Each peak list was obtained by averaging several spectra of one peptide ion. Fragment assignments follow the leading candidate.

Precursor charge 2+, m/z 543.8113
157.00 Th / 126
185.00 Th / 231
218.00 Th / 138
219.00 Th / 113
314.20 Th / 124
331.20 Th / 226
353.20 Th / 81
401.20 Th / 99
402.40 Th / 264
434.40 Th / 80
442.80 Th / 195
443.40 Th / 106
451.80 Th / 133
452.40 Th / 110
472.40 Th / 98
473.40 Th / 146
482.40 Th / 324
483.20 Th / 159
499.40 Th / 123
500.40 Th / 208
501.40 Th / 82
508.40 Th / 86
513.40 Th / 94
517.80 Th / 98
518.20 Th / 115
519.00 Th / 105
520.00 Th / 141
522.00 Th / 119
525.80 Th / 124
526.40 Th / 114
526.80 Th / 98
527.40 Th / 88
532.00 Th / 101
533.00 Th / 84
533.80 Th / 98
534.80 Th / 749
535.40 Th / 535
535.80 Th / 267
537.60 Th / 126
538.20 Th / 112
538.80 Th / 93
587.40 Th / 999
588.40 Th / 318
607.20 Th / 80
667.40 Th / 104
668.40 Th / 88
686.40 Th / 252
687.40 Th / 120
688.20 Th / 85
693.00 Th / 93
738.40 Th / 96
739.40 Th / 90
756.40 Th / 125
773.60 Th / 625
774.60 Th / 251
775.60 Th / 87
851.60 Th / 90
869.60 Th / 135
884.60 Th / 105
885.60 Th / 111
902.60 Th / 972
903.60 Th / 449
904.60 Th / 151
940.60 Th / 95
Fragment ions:
m/z 331.20: y3 +LAK
m/z 402.40: y4 +A
m/z 473.40: y5 +A
m/z 587.40: y6 +N
m/z 686.40: y7 +V
m/z 773.60: y8 +S
m/z 902.60: y9 +E
m/z 451.80: y9^2+
m/z 508.40: y10^2+ +L
m/z 314.20: b3 +ALE
m/z 401.20: b4 +S
m/z 500.40: b5 +V
m/z 756.40: b8 +NAA
m/z 869.60: b9 +L
m/z 940.60: b10 +A
m/z 884.60: y9-18
m/z 885.60: y9-17
m/z 482.40: b5-18
m/z 667.40: b7-18
m/z 738.40: b8-18
m/z 851.60: b9-18
m/z 534.80: parent-18^2+
m/z 501.40: b5 iso1
m/z 588.40: y6 iso1
m/z 687.40: y7 iso1
m/z 774.60: y8 iso1
m/z 903.60: y9 iso1
Possible identities:
* ALESVNAALAK [99%]
Calculated mass: 1085.6081 Da; Bonds covered: 10 of 10; Residues the ladder does not order: none

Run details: The sample was prepared from Danio rerio. Peptide fragmentation: CID. Fragment m/z values are accurate only to about 0.5.